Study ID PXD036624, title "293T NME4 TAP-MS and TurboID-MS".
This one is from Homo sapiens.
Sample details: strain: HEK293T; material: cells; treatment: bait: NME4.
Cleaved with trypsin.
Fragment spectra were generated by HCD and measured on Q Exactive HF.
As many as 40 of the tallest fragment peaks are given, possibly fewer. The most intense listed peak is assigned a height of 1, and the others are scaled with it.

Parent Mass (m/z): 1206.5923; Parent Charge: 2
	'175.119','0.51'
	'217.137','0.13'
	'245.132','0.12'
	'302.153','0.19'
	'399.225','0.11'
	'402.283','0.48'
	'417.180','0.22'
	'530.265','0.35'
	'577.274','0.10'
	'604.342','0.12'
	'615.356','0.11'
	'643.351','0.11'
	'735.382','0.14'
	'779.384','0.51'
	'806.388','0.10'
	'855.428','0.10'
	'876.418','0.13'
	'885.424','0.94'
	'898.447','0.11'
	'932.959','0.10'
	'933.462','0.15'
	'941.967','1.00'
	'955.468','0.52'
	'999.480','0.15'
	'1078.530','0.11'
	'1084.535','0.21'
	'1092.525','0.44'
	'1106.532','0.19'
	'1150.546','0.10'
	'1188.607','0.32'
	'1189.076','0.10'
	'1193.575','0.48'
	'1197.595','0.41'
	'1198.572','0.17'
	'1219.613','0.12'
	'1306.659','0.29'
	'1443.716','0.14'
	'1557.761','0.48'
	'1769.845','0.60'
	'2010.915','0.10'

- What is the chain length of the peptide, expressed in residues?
  It has 22 residues.

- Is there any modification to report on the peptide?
  None.

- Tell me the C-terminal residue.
  R = arginine.

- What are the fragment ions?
  y1 +R at 175.119; y3 +VK at 402.283; y5 +SD at 604.342; y6 +M at 735.382; y7 +Y at 898.447; y8 +G at 955.468; y9 +H at 1092.525; y10 +T at 1193.575; y11 +L at 1306.659; y12 +H at 1443.716; y14 +GG at 1557.761; y14^2 at 779.384; y16 +PD at 1769.845; y16^2 at 885.424; y17^2 +L at 941.967; y18^2 +D at 999.480; y20^2 +GL at 1084.535; b2 +IM at 245.132; b3 +G at 302.153; b5 +LD at 530.265; b6 +L at 643.351; b8 +PD at 855.428; b11 +GGH at 1106.532; b12 +L at 1219.613; b19 at 2010.915; y16-H2O^2 at 876.418; y17-H2O^2 at 932.959; a2 at 217.137; a6 at 615.356; a11 at 1078.530; p-H2O^2 at 1197.595; internal GLDL at 399.225; internal MGLD at 417.180; internal PDGGHL at 577.274; y17-H2O^2 13C at 933.462

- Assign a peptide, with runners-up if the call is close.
  - IMGLDLPDGGHLTHGYMSDVKR (prob. 0.99)

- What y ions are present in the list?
  y1, y3, y5, y6, y7, y8, y9, y10, y11, y12, y14, y16, y17, y18 and y20.

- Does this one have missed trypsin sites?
  Yes; the enzyme missed 1, after K21.